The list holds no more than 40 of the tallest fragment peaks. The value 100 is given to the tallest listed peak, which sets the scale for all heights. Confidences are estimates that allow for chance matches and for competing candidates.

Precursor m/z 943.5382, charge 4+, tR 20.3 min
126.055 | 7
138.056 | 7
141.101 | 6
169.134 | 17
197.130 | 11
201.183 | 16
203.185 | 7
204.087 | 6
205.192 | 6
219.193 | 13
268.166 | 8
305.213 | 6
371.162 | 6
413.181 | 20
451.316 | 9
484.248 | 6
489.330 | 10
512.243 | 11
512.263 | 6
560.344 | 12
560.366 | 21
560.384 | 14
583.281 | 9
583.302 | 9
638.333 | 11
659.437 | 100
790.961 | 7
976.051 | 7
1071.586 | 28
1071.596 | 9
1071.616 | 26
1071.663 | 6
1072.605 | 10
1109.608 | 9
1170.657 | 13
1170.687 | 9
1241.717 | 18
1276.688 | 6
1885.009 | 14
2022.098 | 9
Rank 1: [iTRAQ8plex]-LAAVPSGGGGVAVAAAPVAGGGGAAPAAEAK[iTRAQ8plex]EEK[iTRAQ8plex]
Confidence: good
Theoretical neutral mass: 3770.1095 Da | Mass error: +3.8 ppm | Explained intensity: 51% | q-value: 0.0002 | Source protein: 60S acidic ribosomal protein (Ahy_A01g004004, A0A445EUK7) | Protein positions: 62-95 | Species: Arachis hypogaea | Neutral mass: 3770.124 Da
Peaks accounted for: 169.134 [internal VP-CO]; 197.130 [internal VP]; 268.166 [internal AVP]; 305.213 [cleaved tag]; 451.316 [y1+]; 489.330 [b2+]; 560.366 [b3+]; 659.437 [b4+]; 790.961 [y9++]; 976.051 [y15++]; 1071.616 [b10+]; 1109.608 [y18++]; 1170.687 [b11+]; 1241.717 [b12+]; 2022.098 [y16+]

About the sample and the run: The sample was prepared from Arachis hypogaea. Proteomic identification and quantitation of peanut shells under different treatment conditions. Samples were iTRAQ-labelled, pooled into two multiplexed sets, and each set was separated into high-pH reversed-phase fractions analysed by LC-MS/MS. Experimental condition: run type: fraction series; material: shell; extract: high-pH reversed-phase peptide fraction; itraq channels: mixed treatment conditions. Cleavage enzyme: trypsin. Data were collected on TripleTOF 5600.